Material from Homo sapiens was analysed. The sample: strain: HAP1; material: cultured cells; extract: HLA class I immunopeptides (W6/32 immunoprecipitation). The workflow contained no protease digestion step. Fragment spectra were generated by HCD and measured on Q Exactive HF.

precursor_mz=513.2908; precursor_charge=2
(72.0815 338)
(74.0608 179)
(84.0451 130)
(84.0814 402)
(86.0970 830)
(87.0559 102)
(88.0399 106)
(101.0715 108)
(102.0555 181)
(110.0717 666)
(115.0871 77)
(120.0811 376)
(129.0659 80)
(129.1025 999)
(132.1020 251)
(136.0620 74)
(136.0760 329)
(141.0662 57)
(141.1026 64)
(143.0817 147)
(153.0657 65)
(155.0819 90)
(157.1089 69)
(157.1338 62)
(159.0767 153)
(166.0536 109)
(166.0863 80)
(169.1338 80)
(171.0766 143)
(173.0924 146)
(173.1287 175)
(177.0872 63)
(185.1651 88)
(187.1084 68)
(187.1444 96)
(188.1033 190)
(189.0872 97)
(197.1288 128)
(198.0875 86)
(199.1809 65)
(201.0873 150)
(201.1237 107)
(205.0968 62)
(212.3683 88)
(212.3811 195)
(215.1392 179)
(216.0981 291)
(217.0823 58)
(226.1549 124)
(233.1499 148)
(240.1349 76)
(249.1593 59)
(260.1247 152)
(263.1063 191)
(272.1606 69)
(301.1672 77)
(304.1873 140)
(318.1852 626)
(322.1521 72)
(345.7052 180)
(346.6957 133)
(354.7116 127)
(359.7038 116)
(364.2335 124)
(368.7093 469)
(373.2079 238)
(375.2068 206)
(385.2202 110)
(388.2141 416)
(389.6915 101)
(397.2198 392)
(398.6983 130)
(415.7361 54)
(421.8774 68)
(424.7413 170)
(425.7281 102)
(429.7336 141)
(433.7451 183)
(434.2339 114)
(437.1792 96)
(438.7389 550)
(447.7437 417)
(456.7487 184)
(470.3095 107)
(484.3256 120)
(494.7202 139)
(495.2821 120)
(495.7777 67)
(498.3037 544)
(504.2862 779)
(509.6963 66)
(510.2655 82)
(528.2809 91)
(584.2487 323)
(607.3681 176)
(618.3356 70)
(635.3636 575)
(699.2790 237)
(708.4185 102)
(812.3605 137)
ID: REVIHTGTL - 0.98
Monoisotopic mass: 1024.5665 Da
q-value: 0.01
Neutral mass: 1024.567 Da
Order not shown by the fragments: R1-V3
Peaks accounted for: Imm-V = 72.0815, Imm-T = 74.0608, Imm-E-H2O = 84.0451, Imm-L/I = 86.0970, Imm-E = 102.0555, Imm-H = 110.0717, y(1) = 132.1020, internal-TG-H2O = 141.0662, internal-TG = 159.0767, y(2)-H2O = 215.1392, y(2) = 233.1499, internal-TGT = 260.1247, y(3)-H2O = 272.1606, b(5)^2+ = 318.1852, b(6)-H2O^2+ = 359.7038, b(6)^2+ = 368.7093, y(4)-H2O = 373.2079, b(3) = 385.2202, b(7)-H2O^2+ = 388.2141, b(7)^2+ = 397.2198, b(8)-H2O^2+ = 438.7389, b(8)^2+ = 447.7437, a(4) = 470.3095, b(4) = 498.3037, p-H2O^2+ = 504.2862, y(5)-H2O = 510.2655, y(5) = 528.2809, a(5) = 607.3681, b(5)-NH3 = 618.3356, b(5) = 635.3636